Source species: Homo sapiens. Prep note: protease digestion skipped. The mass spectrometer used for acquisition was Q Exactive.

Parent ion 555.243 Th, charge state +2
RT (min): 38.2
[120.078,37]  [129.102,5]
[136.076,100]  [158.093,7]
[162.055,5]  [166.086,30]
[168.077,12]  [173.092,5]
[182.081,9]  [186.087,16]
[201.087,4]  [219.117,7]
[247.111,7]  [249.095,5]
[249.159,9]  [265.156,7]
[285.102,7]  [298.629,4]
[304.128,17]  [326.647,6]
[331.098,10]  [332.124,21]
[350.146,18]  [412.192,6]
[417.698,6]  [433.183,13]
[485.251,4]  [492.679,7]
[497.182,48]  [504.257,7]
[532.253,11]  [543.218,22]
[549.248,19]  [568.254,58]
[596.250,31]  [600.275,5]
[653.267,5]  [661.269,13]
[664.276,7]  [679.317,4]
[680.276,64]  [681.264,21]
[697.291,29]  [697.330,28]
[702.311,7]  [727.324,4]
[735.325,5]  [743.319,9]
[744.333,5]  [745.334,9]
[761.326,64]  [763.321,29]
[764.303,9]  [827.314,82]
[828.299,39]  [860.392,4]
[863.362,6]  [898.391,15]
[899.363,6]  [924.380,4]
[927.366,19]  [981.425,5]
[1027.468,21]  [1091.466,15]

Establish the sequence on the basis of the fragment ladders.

Precursor: m/z 555.243; charge: 2+; neutral mass: 1108.471 Da.

y fragments, read from the C-terminus, starting with one water and one proton (19.018):
y1 166.086: +147.068 = F
y2 265.156: +99.070 = V
y3 412.192: +147.036 = M(+15.99)
y4 549.248: +137.056 = H
y5 664.276: +115.028 = D
y6 761.326: +97.050 = P
y7 924.380: +163.054 = Y
From the final y ion to the whole peptide (MH+): 185.10 = possibly A + N, or G + K, or G + Q (order not shown)

Putting the steps together: [gap 185.10]YPDHM(+15.99)VF. This is not a full sequence.

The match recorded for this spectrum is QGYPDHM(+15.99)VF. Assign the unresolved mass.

185.10: QG, 185.080 by calculation
The whole peptide comes to 1108.465 Da, against 1108.471 measured.

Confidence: firm
Identified fragments:
y1 +F: 166.086
y2 +V: 265.156
y3 +M(+15.99): 412.192
y4 +H: 549.248
y5 +D: 664.276
y6 +P: 761.326
y7 +Y: 924.380
y8 +G: 981.425
b2 +QG: 186.087
y4-CH4SO: 485.251
y5-CH4SO: 600.275
y6-CH4SO: 697.330
y6-H2O: 743.319
y7-CH4SO: 860.392
b2-H2O: 168.077
b3-NH3: 332.124
b5-H2O: 543.218
b6-H2O: 680.276
b6-NH3: 681.264
b7-H2O: 827.314
b7-NH3: 828.299
b8-NH3: 927.366
a2: 158.093
M(+15.99)V-CO internal: 219.117
M(+15.99)V internal: 247.111
HM(+15.99) internal: 285.102
PDH internal: 350.146
PDHM(+15.99) internal: 497.182
PDHM(+15.99)V internal: 596.250
imm F: 120.078
imm Y: 136.076